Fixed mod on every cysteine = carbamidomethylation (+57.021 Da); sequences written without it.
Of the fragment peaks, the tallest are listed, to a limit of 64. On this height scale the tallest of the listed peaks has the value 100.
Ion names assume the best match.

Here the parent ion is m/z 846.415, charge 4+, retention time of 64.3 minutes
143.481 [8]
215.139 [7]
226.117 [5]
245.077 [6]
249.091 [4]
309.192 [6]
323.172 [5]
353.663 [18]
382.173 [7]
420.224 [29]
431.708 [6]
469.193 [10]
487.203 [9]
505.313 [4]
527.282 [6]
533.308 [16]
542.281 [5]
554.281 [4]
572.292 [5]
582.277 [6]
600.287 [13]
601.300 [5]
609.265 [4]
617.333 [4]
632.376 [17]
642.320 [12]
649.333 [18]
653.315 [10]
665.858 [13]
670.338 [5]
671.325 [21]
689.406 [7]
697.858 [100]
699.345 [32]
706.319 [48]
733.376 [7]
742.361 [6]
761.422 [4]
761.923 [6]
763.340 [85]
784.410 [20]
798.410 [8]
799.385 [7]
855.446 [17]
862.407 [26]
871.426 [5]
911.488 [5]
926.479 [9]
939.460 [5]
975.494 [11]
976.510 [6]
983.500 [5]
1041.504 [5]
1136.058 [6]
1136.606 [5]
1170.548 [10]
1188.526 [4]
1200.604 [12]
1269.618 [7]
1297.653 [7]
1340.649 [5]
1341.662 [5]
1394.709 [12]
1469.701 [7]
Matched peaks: 609.265 y5 | 706.319 y6 +P | 353.663 y6^2 | 763.340 y7 +G | 382.173 y7^2 | 862.407 y8 +V | 431.708 y8^2 | 975.494 y9 +L | 1200.604 y11 +PQ | 1297.653 y12 +P | 649.333 y12^2 | 1394.709 y13 +P | 697.858 y13^2 | 733.376 y14^2 +A | 487.203 b4 | 600.287 b5 +I | 671.325 b6 +A | 784.410 b7 +L | 855.446 b8 +A | 926.479 b9 +A | 1041.504 b10 +D | 1170.548 b11 +E | 1269.618 b12 +V | 1340.649 b13 +A | 1469.701 b14 +E | 642.320 y6-64 | 699.345 y7-64 | 798.410 y8-64 | 911.488 y9-64 | 1136.606 y11-64 | 617.333 y12-64^2 | 665.858 y13-64^2 | 469.193 b4-18 | 582.277 b5-18 | 653.315 b6-18 | 215.139 a2 | 572.292 a5 | 226.117 internal PQ | 245.077 internal ED | 249.091 internal M[+15.9949]T | 323.172 internal PPQ | 420.224 internal PPPQ | 533.308 internal PPPQL | 632.376 internal PPPQLV | 1341.662 b13+i
Rank 1: ELEDIALAADEVAELM[+15.9949]TSAPPPQLVGPSAEM[+15.9949]R (prob. 0.99)
Calculated monoisotopic mass: 3381.6320 Da | Bond coverage: 20 of 31 | Taxon: Caenorhabditis elegans | Order not fixed by the main ion series: E1-D4, L15-S18, P22-Q23, S28-R32

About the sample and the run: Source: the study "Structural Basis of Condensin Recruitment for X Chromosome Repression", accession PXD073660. This one is from Caenorhabditis elegans. Proteins were digested with trypsin. Instrument used: Orbitrap Ascend.